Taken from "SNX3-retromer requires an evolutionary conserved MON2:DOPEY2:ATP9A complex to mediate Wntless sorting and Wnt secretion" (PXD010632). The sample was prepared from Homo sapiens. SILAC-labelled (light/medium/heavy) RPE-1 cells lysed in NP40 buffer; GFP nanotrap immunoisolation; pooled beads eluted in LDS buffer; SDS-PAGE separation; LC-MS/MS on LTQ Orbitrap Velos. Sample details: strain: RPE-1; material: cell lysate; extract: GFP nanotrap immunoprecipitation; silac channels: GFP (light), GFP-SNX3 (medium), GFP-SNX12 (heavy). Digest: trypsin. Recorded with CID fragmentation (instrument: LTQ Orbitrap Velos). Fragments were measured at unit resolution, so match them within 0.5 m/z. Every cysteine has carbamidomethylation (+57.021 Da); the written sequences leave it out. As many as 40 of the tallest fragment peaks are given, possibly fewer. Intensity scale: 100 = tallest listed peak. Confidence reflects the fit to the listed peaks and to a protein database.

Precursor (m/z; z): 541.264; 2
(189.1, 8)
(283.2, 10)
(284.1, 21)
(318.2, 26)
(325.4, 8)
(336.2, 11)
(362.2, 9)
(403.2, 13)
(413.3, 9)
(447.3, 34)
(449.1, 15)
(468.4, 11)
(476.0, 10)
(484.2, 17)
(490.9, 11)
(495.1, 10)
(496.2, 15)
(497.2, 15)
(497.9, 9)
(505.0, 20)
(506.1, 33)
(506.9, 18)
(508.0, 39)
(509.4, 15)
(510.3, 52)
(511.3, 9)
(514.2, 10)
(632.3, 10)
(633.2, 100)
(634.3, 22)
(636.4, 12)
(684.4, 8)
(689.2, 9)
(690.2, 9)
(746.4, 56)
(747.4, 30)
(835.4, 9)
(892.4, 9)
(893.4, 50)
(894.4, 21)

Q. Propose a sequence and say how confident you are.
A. TSFLDDAFR[Label:13C(6)15N(4)]
Match probability: 0.99

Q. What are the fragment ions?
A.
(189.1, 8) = b2+
(283.2, 10) = n/a
(284.1, 21) = n/a
(318.2, 26) = n/a
(325.4, 8) = n/a
(336.2, 11) = b3+
(362.2, 9) = n/a
(403.2, 13) = y3+
(413.3, 9) = n/a
(447.3, 34) = y7++
(449.1, 15) = b4+
(468.4, 11) = n/a
(476.0, 10) = n/a
(484.2, 17) = n/a
(490.9, 11) = y8++
(495.1, 10) = n/a
(496.2, 15) = n/a
(497.2, 15) = n/a
(497.9, 9) = n/a
(505.0, 20) = n/a
(506.1, 33) = n/a
(506.9, 18) = n/a
(508.0, 39) = n/a
(509.4, 15) = n/a
(510.3, 52) = n/a
(511.3, 9) = n/a
(514.2, 10) = n/a
(632.3, 10) = n/a
(633.2, 100) = y5+
(634.3, 22) = y5+ M+1
(636.4, 12) = n/a
(684.4, 8) = n/a
(689.2, 9) = n/a
(690.2, 9) = n/a
(746.4, 56) = y6+
(747.4, 30) = y6+ M+1
(835.4, 9) = n/a
(892.4, 9) = n/a
(893.4, 50) = y7+
(894.4, 21) = y7+ M+1

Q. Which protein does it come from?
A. Cytoplasmic dynein 1 heavy chain 1 (DYNC1H1, Q14204), residues 3612 to 3620.

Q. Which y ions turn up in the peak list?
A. y3, y5, y6, y7 and y8.